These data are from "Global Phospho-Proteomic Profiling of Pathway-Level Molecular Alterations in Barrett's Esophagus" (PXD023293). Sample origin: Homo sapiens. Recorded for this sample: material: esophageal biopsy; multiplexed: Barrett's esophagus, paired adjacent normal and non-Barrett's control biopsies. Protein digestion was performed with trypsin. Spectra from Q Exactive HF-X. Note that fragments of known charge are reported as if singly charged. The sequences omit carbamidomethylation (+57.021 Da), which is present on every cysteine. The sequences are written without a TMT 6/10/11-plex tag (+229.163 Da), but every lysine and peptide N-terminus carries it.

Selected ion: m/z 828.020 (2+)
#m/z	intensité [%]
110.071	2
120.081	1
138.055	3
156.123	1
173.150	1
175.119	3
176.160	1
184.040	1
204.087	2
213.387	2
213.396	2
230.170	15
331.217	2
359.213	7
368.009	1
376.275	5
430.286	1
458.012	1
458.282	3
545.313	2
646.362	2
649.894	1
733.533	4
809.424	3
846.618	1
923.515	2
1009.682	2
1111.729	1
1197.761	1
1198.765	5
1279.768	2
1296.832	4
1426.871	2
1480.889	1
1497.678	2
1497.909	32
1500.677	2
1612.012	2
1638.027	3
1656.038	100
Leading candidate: EVSTYIKK
Reliability: 99%
Alternative assignments: nothing close
Mods: only the fixed ones
Monoisotopic mass: 1654.0274 Da
Share of listed intensity explained: 24%
Bonds covered: 7 of 7
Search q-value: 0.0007
Neutral mass: 1654.025 Da
Assignments:
230.17,intact tag
331.22,a1
359.21,b1
376.28,y1
430.29,a2
458.28,b2
545.31,b3
646.36,b4
733.53,y2
809.42,b5
846.62,y3
1009.68,y4
1197.76,y6
1279.77,b7
1296.83,y7